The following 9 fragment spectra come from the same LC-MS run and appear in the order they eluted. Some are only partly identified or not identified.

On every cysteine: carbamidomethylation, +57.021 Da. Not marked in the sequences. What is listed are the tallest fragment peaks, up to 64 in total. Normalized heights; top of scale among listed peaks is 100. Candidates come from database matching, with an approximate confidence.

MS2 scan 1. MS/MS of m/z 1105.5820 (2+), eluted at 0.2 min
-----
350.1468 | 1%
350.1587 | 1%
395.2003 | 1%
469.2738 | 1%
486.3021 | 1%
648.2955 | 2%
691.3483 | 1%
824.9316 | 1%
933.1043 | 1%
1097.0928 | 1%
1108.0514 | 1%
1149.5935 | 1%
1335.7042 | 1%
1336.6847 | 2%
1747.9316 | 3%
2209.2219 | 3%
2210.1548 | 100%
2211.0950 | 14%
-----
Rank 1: MFAIVEIAGLQYKVEQDQK
Reliability: 0.90
Cleavages seen: 6 of 18
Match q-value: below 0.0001
From protein: Large ribosomal subunit protein bL21 (rplU, A0A3M7LDR0)
Measured neutral mass: 2209.149 Da
Peak annotations: 2210.1548 -> p; 1747.9316 -> y15; 1336.6847 -> b12; 350.1587 -> b3; 691.3483 -> b6; 1335.7042 -> y11; 824.9316 -> y14 2+

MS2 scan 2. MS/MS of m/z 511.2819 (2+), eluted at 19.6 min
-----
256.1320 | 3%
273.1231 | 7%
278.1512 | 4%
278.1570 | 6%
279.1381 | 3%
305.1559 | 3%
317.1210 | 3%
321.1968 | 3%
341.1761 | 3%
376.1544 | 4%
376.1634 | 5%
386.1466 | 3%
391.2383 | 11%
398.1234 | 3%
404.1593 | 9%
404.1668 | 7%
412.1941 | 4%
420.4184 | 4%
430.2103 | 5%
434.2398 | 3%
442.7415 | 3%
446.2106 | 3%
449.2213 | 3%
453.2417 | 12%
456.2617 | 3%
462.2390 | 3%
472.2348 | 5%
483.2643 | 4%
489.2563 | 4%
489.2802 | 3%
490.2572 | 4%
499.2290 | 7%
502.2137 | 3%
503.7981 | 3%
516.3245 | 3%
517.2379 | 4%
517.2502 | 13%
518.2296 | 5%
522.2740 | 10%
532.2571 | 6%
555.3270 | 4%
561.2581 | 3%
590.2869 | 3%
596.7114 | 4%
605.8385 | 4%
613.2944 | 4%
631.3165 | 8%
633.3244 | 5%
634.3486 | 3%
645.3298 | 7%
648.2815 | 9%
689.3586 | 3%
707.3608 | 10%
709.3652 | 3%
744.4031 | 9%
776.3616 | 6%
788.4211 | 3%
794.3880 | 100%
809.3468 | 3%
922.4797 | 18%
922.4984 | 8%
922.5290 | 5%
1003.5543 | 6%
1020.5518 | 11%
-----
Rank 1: VKSGQMIMK
Reliability: 0.99
Cleavages seen: 6 of 8
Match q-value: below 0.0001
From protein: YceI family protein (D1632_13960, A0A3M7L7F7)
Measured neutral mass: 1020.549 Da
Peak annotations: 794.3880 -> y7; 922.4797 -> y8; 391.2383 -> y3; 707.3608 -> y6; 522.2740 -> y4; 404.1593 -> int(SGQM); 744.4031 -> b7; 631.3165 -> b6; 430.2103 -> int(GQMI); 278.1512 -> y2

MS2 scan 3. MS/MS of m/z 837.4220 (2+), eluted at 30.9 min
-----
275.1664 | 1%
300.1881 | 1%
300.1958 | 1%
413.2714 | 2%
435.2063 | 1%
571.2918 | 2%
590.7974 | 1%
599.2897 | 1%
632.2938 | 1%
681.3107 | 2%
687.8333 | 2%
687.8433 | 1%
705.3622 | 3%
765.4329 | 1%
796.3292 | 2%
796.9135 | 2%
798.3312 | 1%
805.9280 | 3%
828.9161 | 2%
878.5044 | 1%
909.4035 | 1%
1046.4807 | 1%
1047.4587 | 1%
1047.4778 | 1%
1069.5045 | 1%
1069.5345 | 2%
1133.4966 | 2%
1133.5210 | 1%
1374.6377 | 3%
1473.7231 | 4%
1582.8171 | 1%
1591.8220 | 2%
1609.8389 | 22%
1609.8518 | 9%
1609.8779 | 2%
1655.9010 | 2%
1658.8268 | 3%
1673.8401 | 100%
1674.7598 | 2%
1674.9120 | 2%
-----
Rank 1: SIVLQSHLDM[Oxidation]VCQK
Reliability: 0.90
Cleavages seen: 10 of 13
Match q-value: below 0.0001
Measured neutral mass: 1672.829 Da
Peak annotations: 1473.7231 -> y12; 1374.6377 -> y11; 687.8333 -> y11 2+; 681.3107 -> y5; 796.3292 -> y6; 1133.4966 -> y9; 413.2714 -> b4; 828.9161 -> p-NH3 2+; 1069.5045 -> y9-CH4SO; 765.4329 -> b7; 300.1881 -> b3; 909.4035 -> y7; 435.2063 -> y3; 1047.4778 -> y8 isotope; 1046.4807 -> y8; 275.1664 -> y2; 878.5044 -> b8

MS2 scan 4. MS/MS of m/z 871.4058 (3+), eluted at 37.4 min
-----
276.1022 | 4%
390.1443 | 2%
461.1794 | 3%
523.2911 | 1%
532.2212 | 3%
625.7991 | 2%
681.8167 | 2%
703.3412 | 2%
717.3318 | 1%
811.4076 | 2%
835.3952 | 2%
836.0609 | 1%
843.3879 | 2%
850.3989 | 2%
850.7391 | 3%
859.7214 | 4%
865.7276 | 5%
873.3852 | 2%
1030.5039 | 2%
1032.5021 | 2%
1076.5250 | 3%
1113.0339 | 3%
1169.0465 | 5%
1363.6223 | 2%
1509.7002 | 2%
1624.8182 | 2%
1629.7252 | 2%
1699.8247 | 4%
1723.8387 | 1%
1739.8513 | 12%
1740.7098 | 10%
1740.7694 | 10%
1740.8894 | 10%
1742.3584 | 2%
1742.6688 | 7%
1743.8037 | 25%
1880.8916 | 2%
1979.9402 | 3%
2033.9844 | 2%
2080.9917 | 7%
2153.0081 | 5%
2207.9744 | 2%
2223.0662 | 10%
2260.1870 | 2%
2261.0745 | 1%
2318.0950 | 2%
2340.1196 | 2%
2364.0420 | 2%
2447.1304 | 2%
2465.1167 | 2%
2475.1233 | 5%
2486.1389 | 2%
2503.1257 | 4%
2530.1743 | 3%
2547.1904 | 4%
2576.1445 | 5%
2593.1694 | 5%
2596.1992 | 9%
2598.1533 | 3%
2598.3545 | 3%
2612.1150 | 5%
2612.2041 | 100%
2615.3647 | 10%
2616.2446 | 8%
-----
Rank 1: M[Oxidation]QNAATTEELKEAFEDHQFQTK
Reliability: 0.90
Cleavages seen: 8 of 21
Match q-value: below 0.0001
From protein: Ferritin-like domain-containing protein (D1632_07570, A0A3M7LDP8)
Measured neutral mass: 2611.196 Da
Peak annotations: 2612.2041 -> p; 2223.0662 -> y19; 2080.9917 -> y17; 865.7276 -> p-NH3 3+; 1169.0465 -> y20 2+; 276.1022 -> b2; 1076.5250 -> y18 2+; 461.1794 -> b4; 1979.9402 -> y16; 532.2212 -> b5; 1032.5021 -> y17-NH3 2+; 390.1443 -> b3; 2447.1304 -> y21-H2O; 625.7991 -> y10 2+; 681.8167 -> b12 2+; 717.3318 -> b13 2+; 523.2911 -> y4

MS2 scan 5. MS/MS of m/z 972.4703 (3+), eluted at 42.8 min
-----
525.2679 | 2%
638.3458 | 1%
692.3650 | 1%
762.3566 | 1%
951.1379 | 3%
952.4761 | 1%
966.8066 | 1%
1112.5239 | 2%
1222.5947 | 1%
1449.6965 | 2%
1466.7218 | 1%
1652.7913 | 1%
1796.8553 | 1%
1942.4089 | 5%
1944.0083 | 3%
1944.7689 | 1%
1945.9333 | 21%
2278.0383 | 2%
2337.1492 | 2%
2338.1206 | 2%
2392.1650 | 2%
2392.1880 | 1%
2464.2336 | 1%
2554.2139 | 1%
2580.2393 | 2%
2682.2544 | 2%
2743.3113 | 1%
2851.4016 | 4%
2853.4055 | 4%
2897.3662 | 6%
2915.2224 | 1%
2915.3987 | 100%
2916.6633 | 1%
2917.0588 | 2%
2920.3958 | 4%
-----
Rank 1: TAYDKINTNLEGEMLNSM[Oxidation]VHLYQSK
Reliability: 0.85
Lower-ranked matches: something unlisted 0.15
Cleavages seen: 11 of 24
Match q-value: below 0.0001
Measured neutral mass: 2914.389 Da
Peak annotations: 2915.3987 -> p; 951.1379 -> p-CH4SO 3+; 1449.6965 -> b13; 2337.1492 -> y20; 1112.5239 -> y19 2+; 2682.2544 -> b23; 525.2679 -> y4; 2278.0383 -> b20; 2580.2393 -> y22; 1222.5947 -> y10; 692.3650 -> b6; 638.3458 -> y5; 1466.7218 -> y12; 2743.3113 -> y23; 2554.2139 -> b22; 966.8066 -> p-NH3 3+; 1652.7913 -> y14

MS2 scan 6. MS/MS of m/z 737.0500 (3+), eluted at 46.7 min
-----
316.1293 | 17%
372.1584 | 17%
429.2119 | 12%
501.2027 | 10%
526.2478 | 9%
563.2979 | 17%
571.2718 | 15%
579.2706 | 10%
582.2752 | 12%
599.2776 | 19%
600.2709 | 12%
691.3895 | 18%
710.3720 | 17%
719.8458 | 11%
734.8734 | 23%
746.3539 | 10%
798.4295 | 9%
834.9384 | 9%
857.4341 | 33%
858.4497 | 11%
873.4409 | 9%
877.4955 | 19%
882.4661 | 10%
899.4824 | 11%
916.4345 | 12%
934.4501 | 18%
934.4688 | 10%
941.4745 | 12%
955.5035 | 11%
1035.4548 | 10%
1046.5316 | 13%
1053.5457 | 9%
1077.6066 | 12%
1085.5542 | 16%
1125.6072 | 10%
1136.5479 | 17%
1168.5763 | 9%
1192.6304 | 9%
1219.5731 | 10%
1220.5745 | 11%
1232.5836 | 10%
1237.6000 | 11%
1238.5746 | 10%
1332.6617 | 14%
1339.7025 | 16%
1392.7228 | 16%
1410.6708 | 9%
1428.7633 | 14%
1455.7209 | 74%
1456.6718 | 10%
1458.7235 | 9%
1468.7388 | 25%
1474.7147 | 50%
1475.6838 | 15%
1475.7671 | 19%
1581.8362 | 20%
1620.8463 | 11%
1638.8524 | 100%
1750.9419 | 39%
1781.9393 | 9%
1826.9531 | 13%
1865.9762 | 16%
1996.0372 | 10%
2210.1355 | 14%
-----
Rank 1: DVENLGLEFDTVSVKPGYAR
Reliability: 0.99
Cleavages seen: 10 of 19
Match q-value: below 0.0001
From protein: Large ribosomal subunit protein bL9 (rplI, A0A3M7TH05)
Measured neutral mass: 2208.128 Da
Peak annotations: 1638.8524 -> y15; 1468.7388 -> y13; 734.8734 -> y13 2+; 1581.8362 -> y14; 877.4955 -> y8; 691.3895 -> y6; 563.2979 -> y5; 1865.9762 -> y17; 1339.7025 -> y12; 571.2718 -> b5; 1077.6066 -> y10; 1620.8463 -> y15-H2O; 1192.6304 -> y11

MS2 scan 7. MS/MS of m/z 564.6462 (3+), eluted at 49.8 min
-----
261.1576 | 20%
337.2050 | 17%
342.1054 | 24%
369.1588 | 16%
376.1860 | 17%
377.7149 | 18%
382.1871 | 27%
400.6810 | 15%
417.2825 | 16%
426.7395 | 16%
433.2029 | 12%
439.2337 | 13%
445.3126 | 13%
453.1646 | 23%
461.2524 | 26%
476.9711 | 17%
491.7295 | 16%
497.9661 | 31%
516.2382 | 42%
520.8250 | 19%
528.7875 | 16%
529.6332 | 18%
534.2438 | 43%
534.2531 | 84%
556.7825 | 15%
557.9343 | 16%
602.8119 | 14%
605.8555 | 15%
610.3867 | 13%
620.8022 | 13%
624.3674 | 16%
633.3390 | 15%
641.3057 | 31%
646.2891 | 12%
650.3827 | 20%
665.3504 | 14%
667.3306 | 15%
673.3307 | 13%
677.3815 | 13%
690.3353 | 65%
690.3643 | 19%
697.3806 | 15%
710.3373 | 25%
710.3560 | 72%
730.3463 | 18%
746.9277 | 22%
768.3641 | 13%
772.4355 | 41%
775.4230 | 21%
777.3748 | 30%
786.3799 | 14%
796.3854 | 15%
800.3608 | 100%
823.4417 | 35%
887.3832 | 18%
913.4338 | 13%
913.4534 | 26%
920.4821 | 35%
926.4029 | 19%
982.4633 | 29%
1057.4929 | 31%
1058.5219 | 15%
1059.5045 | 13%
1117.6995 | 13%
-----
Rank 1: IKVLSCAPLFADVMK
Reliability: 0.60
Lower-ranked matches: something unlisted 0.40
Measured neutral mass: 1690.917 Da
Peak annotations: 710.3560 -> y6; 772.4355 -> b7; 823.4417 -> y7; 920.4821 -> y8; 377.7149 -> b7-H2O 2+; 426.7395 -> b8-NH3 2+; 667.3306 -> y12-H2O 2+

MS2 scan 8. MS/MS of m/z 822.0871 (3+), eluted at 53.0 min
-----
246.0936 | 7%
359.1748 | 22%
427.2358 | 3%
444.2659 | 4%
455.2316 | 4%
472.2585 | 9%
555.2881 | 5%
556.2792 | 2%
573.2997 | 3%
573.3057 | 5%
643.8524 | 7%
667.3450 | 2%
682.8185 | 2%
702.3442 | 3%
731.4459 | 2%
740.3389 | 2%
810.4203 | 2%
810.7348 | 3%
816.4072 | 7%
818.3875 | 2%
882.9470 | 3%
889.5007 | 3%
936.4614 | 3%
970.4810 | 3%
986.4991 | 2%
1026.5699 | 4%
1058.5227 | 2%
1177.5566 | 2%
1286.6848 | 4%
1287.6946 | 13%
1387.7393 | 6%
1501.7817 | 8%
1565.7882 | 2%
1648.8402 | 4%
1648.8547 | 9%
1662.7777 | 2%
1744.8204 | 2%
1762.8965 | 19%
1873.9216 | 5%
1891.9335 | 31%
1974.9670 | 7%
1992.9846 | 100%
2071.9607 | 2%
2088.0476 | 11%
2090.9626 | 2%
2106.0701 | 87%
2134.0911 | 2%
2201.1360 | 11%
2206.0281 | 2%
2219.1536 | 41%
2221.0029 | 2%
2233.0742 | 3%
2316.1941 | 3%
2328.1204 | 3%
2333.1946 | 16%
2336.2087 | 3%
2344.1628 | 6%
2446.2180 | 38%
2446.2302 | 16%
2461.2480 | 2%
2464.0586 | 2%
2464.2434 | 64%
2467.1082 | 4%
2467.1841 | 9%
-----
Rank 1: MNILTENFNTPYHSAPFNIIK
Reliability: 0.99
Cleavages seen: 13 of 20
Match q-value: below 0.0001
Measured neutral mass: 2463.239 Da
Peak annotations: 1992.9846 -> y17; 2106.0701 -> y18; 2464.2434 -> p; 2219.1536 -> y19; 1891.9335 -> y16; 359.1748 -> b3; 1762.8965 -> y15; 2333.1946 -> y20; 2088.0476 -> y18-H2O; 2201.1360 -> y19-H2O; 472.2585 -> b4; 1648.8547 -> y14; 1501.7817 -> y13; 1974.9670 -> y17-H2O; 643.8524 -> y11 2+; 246.0936 -> b2; 1387.7393 -> y12; 573.3057 -> b5; 1873.9216 -> y16-H2O; 1286.6848 -> y11; 455.2316 -> b4-NH3; 1026.5699 -> y9; 444.2659 -> a4; 2316.1941 -> y20-NH3; 702.3442 -> b6; 556.2792 -> b5-NH3; 1662.7777 -> b14; 731.4459 -> y6

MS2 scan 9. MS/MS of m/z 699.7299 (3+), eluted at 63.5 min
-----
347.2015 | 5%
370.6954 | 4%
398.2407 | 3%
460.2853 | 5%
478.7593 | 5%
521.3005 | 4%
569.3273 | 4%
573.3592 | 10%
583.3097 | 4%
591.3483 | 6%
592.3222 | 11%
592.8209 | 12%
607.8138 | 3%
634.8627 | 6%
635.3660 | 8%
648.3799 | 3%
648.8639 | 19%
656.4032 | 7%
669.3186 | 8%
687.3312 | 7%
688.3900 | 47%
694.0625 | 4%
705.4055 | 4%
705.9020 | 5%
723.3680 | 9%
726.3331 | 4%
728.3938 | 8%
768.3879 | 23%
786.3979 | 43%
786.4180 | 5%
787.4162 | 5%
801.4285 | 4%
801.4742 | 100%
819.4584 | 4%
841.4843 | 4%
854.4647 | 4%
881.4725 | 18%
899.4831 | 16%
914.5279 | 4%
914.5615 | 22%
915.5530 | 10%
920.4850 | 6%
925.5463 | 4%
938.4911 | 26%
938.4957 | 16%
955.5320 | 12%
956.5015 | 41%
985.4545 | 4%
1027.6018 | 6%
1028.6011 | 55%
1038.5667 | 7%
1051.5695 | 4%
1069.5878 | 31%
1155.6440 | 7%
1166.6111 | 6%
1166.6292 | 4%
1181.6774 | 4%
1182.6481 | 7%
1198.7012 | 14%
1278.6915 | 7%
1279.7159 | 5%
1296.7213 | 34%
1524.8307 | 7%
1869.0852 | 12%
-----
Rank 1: EVSKENVLGINIIDLLAEK
Reliability: 0.99
Cleavages seen: 11 of 18
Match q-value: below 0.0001
From protein: Tyrosine--tRNA ligase (tyrS, A0A3M7L9R5)
Measured neutral mass: 2096.168 Da
Peak annotations: 801.4742 -> y7; 1028.6011 -> y9; 688.3900 -> y6; 786.3979 -> b7; 956.5015 -> b9; 1296.7213 -> b12; 1069.5878 -> b10; 768.3879 -> b7-H2O; 914.5615 -> y8; 648.8639 -> b12 2+; 881.4725 -> b8-H2O; 938.4957 -> b9-H2O; 899.4831 -> b8; 1198.7012 -> y11; 1869.0852 -> y17; 592.8209 -> b11 2+ isotope; 592.3222 -> b11 2+; 573.3592 -> y5; 669.3186 -> b6-H2O; 1524.8307 -> b14; 656.4032 -> y12 2+; 687.3312 -> b6; 1278.6915 -> b12-H2O; 591.3483 -> y11-NH3 2+; 1166.6111 -> b11-NH3; 478.7593 -> b9 2+; 460.2853 -> y4; 705.9020 -> b13 2+ isotope; 1181.6774 -> y11-NH3; 694.0625 -> p-NH3 3+; 1051.5695 -> b10-H2O; 705.4055 -> b13 2+; 583.3097 -> b11-H2O 2+; 819.4584 -> b15 2+; 398.2407 -> int(LGIN)

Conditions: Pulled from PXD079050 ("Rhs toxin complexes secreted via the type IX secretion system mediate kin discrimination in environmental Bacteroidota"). Source species: Chryseobacterium nematophagum. Conditions of this sample: material: culture supernatant (secreted proteins); time: overnight culture; extract: TCA precipitation. The digesting enzyme was trypsin. Mass spectrometer used: timsTOF HT.